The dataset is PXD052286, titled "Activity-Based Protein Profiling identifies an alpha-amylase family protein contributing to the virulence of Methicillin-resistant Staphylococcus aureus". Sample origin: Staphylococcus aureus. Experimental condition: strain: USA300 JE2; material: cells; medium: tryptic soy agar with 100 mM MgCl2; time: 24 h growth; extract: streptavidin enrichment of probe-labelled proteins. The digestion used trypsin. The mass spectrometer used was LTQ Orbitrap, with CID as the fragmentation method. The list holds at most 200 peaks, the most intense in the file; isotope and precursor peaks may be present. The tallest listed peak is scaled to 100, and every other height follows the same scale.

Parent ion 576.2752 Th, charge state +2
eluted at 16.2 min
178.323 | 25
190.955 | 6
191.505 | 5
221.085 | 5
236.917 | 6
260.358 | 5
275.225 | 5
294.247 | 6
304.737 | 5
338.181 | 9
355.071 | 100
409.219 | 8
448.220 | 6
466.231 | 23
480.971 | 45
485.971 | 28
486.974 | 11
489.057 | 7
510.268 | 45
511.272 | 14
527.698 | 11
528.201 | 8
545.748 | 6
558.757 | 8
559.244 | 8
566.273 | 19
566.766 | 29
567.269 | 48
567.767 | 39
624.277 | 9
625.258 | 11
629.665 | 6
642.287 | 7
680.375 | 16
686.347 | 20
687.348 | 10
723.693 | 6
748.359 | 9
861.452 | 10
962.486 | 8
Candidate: AGDGGNGITAYR (confidence 90%)
Error: -0.7 ppm | Matched intensity: 32% | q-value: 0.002 | Source protein: GTPase Obg (obg, Q99TK9) | Residues: 12-23 | Organism: Staphylococcus aureus | Observed mass: 1150.536 Da | Order not fixed by the main ion series: A1-N6, G7-I8, Y11-R12
Peak assignments:
338.181,y2
409.219,y3
510.268,y4
511.272,y4 M+1
567.269,prec-H2O(2+)
567.767,prec-H2O(2+) M+1
624.277,b8-H2O
625.258,b8-NH3
642.287,b8
680.375,y6